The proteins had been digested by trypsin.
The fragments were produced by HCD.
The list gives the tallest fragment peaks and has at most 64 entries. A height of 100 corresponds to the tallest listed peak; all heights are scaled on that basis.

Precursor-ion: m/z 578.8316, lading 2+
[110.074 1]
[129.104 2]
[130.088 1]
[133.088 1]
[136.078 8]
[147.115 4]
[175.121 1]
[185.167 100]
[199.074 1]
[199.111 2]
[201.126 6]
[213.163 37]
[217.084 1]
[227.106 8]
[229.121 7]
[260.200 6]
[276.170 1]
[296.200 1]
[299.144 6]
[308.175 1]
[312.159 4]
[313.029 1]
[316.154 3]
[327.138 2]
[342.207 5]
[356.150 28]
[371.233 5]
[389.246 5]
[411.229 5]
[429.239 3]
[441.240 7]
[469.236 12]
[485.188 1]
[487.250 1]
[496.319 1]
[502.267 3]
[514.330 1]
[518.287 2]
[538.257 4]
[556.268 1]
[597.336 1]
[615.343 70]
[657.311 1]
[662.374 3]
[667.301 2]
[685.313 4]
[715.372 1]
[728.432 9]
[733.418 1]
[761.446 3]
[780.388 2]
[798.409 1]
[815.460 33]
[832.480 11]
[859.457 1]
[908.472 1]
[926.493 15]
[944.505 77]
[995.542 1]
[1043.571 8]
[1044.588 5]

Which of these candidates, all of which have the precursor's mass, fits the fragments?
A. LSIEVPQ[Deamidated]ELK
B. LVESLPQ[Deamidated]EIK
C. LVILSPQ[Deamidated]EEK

Option B, LVESLPQ[Deamidated]EIK.

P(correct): 0.99
Peak identities: a2 (185.167) | y8 (944.505) | y5 (615.343) | b2 (213.163) | y7 (815.460) | PQ[Deamidated]E internal (356.150) | y8-H2O (926.493) | LPQ[Deamidated]E internal (469.236) | y6 (728.432) | y9 (1043.571) | PQ[Deamidated] internal (227.106) | VE internal (229.121) | y2 (260.200) | SL internal (201.126) | y3 (389.246) | y3-H2O (371.233) | b3 (342.207) | b4-H2O (411.229) | y1 (147.115) | b4 (429.239) | VES internal (316.154) | y1-H2O (129.104) | PQ[Deamidated]-CO internal (199.111) | y4 (518.287) | ES internal (217.084) | y5 2+ (308.175) | y1-NH3 (130.088) | ES-H2O internal (199.074) | y5-H2O (597.336)